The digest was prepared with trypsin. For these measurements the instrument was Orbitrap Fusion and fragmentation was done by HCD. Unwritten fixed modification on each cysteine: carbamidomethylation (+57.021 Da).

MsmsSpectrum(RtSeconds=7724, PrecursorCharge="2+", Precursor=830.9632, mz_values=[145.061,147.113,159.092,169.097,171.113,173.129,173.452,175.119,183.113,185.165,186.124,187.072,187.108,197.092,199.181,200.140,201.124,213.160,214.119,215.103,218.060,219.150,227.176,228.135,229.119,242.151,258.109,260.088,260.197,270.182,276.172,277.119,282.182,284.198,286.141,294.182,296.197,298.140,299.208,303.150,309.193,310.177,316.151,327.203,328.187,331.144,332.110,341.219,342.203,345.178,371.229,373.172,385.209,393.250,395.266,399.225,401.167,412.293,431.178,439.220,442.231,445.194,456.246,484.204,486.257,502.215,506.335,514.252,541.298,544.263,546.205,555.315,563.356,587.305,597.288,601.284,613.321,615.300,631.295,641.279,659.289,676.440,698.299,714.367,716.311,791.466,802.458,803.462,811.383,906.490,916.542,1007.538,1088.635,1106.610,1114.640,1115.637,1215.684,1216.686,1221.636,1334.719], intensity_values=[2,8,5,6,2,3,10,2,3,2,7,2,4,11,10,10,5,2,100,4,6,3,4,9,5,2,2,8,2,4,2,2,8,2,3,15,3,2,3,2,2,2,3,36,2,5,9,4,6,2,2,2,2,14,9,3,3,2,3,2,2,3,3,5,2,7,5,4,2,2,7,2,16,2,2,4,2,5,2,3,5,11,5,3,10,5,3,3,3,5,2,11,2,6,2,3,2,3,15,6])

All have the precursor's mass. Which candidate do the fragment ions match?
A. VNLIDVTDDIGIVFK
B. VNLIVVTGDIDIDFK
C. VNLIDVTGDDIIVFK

The answer is A. The matched b and y ions number 15 for A, 6 for B and 12 for C.

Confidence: high, 99%
Labelled peaks: 147.113 [y1] | 171.113 [internal-IG] | 173.129 [internal-VT-CO] | 183.113 [internal-VT-H2O] | 185.165 [internal-IV-CO] | 186.124 [a2] | 187.108 [internal-DV-CO] | 197.092 [b2-NH3] | 199.181 [internal-LI-CO] | 200.140 [internal-NL-CO] | 201.124 [internal-VT] | 213.160 [internal-IV] | 214.119 [b2] | 215.103 [internal-DV] | 227.176 [internal-LI] | 228.135 [internal-NL] | 229.119 [internal-ID] | 270.182 [internal-GIV] | 276.172 [y2-H2O] | 284.198 [internal-IGI] | 286.141 [internal-DIG] | 294.182 [y2] | 298.140 [internal-DVT-H2O] | 299.208 [a3] | 309.193 [b3-H2O] | 310.177 [b3-NH3] | 316.151 [internal-DVT] | 327.203 [b3] | 328.187 [internal-IDV] | 332.110 [internal-TDD] | 341.219 [internal-NLI] | 342.203 [internal-LID] | 393.250 [y3] | 399.225 [internal-DIGI] | 401.167 [internal-DDIG] | 431.178 [internal-DVTD] | 445.194 [internal-TDDI] | 456.246 [internal-NLID] | 506.335 [y4] | 555.315 [b5] | 563.356 [y5] | 676.440 [y6] | 791.466 [y7] | 906.490 [y8] | 1007.538 [y9] | 1106.610 [y10] | 1221.636 [y11] | 1334.719 [y12]